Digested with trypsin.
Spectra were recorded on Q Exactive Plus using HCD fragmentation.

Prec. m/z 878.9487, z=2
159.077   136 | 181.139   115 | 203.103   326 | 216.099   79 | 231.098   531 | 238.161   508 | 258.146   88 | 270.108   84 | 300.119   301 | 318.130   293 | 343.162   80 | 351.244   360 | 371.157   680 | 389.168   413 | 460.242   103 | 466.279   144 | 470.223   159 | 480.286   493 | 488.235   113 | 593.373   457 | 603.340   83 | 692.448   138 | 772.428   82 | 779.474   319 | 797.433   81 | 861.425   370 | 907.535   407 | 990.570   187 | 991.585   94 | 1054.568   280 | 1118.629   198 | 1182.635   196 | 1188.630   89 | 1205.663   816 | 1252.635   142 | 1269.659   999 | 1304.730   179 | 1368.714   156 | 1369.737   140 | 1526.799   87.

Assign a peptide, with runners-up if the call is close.
TESAVSQM[Oxidation]QSVIELGR[Label:13C(6)]
Assignment confidence: 99%
Competing matches: n/a

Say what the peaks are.
1269.66 is y_11, 1205.66 is y_11-CH4SO, 371.16 is b_4-H2O, 231.10 is b_2, 238.16 is y_2, 480.29 is y_4, 593.37 is y_5, 389.17 is b_4, 907.54 is y_8, 351.24 is y_3, 203.10 is a_2, 779.47 is y_7, 300.12 is b_3-H2O, 318.13 is b_3, 1054.57 is y_9, 1118.63 is y_10-CH4SO, 1182.64 is y_10, 990.57 is y_9-CH4SO, 1304.73 is y_12-CH4SO, 470.22 is b_5-H2O, 1252.64 is y_11-NH3, 159.08 is internal SA, 181.14 is y_1, 488.24 is b_5, 460.24 is a_5, 258.15 is internal SAV, 1526.80 is y_14, 216.10 is internal SQ

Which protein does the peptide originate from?
Isoleucine--tRNA ligase, cytoplasmic (IARS1, P41252), residues 818 to 833.